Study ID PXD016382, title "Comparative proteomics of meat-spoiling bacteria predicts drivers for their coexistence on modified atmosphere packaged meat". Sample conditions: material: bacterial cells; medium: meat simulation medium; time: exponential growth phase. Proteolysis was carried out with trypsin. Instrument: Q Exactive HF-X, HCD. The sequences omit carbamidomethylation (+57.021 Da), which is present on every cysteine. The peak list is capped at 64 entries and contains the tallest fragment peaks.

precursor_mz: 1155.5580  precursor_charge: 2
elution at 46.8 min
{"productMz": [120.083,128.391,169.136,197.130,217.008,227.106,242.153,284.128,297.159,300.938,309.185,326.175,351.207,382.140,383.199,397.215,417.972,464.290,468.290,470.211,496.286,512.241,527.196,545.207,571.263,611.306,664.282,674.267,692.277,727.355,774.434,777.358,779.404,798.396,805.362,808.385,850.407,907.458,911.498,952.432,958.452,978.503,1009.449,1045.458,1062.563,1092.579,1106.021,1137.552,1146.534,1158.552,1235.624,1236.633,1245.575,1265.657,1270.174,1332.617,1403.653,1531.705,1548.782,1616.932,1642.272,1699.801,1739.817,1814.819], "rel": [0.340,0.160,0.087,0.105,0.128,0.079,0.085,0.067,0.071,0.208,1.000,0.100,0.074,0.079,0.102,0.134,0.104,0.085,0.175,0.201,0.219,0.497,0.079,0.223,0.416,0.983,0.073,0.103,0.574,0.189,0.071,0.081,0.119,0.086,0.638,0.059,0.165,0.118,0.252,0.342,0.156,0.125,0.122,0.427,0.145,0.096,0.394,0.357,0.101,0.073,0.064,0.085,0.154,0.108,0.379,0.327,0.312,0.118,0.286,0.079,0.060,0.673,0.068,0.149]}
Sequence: VPEGLDPAQASSISCAGVTCYK
Assignment confidence: secure, 99%
Precursor mass error: +15.0 ppm; Species: Carnobacterium divergens; Precursor neutral mass: 2309.101 Da; Order not fixed by the main ion series: P7-A8, S14-C15, G17-V18, C20-K22
Explained peaks: {"a2": 169.136, "b2": 197.130, "internal PE": 227.106, "internal PEG": 284.128, "internal PAQ": 297.159, "b3": 326.175, "b4": 383.199, "internal PEGL": 397.215, "a5": 468.290, "y3": 470.211, "b5": 496.286, "internal PEGLD": 512.241, "y4": 571.263, "b6": 611.306, "y6": 727.355, "b8": 779.404, "y7": 798.396, "y16++": 850.407, "b9": 907.458, "b10": 978.503, "y9": 1045.458, "y21++": 1106.021, "precursor-H2O++": 1146.534, "y10": 1158.552, "y11": 1245.575, "b13": 1265.657, "y12": 1332.617, "y13": 1403.653, "y14": 1531.705, "y16": 1699.801, "y17": 1814.819}